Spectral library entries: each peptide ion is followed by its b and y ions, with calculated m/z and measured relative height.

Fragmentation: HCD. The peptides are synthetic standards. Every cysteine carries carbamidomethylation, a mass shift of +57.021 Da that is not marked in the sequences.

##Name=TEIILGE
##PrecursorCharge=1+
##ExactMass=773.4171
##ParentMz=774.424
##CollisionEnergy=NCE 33
Product m/z | rel_int % | Annotation
148.060 | 2 | y1
205.082 | 5 | y2
231.098 | 74 | b2
318.166 | 6 | y3
344.182 | 100 | b3
431.250 | 3 | y4
457.266 | 30 | b4
570.350 | 2 | b5
//

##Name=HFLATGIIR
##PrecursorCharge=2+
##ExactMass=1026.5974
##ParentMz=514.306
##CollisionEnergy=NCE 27
Product m/z | rel_int % | Annotation
175.119 | 4 | y1
285.135 | 64 | b2
398.219 | 7 | b3
469.256 | 4 | b4
559.356 | 7 | y5
630.393 | 29 | y6
743.477 | 100 | y7
890.546 | 54 | y8
//

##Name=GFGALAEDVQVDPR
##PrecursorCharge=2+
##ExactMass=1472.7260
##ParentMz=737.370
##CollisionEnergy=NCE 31
Product m/z | rel_int % | Annotation
175.119 | 5 | y1
205.097 | 6 | b2
262.119 | 22 | b3
272.172 | 100 | y2
333.156 | 13 | b4
387.199 | 3 | y3
446.240 | 5 | b5
486.267 | 2 | y4
517.277 | 2 | b6
614.326 | 7 | y5
713.394 | 8 | y6
828.421 | 11 | y7
860.415 | 1 | b9
957.464 | 18 | y8
1028.501 | 30 | y9
1141.585 | 12 | y10
1212.622 | 1 | y11
1269.643 | 3 | y12
//

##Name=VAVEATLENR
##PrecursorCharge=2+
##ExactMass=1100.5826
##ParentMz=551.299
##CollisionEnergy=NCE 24
Product m/z | rel_int % | Annotation
171.113 | 75 | b2
175.119 | 3 | y1
270.181 | 35 | b3
289.162 | 11 | y2
352.190 | 1 | y6 2+
399.224 | 20 | b4
416.712 | 4 | y7 2+
418.204 | 24 | y3
466.246 | 59 | y8 2+
470.261 | 12 | b5
501.764 | 5 | y9 2+
531.289 | 25 | y4
571.309 | 4 | b6
632.336 | 62 | y5
684.393 | 2 | b7
703.373 | 90 | y6
813.435 | 1 | b8
832.416 | 100 | y7
931.484 | 57 | y8
1002.521 | 16 | y9
//